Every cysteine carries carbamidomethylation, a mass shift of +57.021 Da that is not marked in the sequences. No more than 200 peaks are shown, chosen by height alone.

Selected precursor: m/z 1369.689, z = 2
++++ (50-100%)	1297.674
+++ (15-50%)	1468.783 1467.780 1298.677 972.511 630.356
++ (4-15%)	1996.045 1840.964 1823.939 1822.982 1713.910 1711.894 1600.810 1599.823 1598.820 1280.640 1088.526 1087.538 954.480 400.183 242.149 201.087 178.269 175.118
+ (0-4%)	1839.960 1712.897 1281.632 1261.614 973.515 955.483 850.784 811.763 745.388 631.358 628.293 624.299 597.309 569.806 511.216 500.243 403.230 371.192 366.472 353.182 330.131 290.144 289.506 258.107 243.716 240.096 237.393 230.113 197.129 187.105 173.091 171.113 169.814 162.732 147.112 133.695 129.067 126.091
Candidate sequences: no peptide assigned
Neutral mass: 2737.363 Da

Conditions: Sampled organism(s): Staphylococcus aureus. The proteins had been digested by trypsin. Acquisition instrument: Orbitrap Fusion Lumos.